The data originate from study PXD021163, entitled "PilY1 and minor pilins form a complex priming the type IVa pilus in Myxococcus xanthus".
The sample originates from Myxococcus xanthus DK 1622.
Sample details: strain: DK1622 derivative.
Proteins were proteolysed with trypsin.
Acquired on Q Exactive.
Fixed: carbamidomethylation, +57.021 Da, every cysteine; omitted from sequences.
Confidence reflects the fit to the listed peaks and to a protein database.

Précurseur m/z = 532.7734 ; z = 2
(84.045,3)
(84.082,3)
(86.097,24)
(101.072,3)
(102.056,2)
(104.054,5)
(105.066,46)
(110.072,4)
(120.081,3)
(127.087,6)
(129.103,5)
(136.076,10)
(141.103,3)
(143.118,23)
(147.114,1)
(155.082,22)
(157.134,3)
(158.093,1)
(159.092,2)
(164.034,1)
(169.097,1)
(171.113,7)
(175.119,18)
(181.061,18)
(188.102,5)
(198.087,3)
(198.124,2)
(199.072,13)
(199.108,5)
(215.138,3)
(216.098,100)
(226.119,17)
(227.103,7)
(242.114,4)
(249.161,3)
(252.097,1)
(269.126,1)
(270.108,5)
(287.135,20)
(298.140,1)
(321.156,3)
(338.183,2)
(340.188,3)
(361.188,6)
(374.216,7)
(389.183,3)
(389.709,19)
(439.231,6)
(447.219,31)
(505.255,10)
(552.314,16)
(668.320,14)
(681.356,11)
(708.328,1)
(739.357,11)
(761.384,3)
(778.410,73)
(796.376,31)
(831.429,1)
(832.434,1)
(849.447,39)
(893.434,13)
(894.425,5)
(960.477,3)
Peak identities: 175.12 y1, 338.18 y2, 439.23 y3, 552.31 y4, 681.36 y5, 778.41 y6, 389.71 y6++, 849.45 y7, 216.10 b2, 287.14 b3, 158.09 y1-NH3, 321.16 y2-NH3, 761.38 y6-NH3, 831.43 y7-H2O, 960.48 y8-NH3, 198.09 b2-H2O, 199.07 b2-NH3, 269.13 b3-H2O, 270.11 b3-NH3, 188.10 a2, 141.10 AP-CO internal, 169.10 AP internal, 199.11 PE-CO internal, 215.14 LT internal, 227.10 PE internal, 298.14 APE internal, 340.19 PEL internal, 84.05 E-H2O immonium, 86.10 L/I immonium, 101.07 Q immonium, 102.06 E immonium, 136.08 Y immonium, 832.43 y7-H2O isotope
Peptide call: SQAPELTYR
Assignment confidence: firm
Formula: C46H73N13O16
Monoisotopic mass: 1063.5298 Da
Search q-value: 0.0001
Protein: Protein-glutamate methylesterase/protein-glutamine glutaminase 2 (cheB2, Q1D225)
Protein's organism: Myxococcus xanthus
Observed mass: 1063.532 Da
Probable second peptide in the scan: AVPGAYMAQR [z=2] - 171.11 b2, 374.22 y3, 505.26 y4, 668.32 y5, 739.36 y6, 796.38 y7, 893.43 y8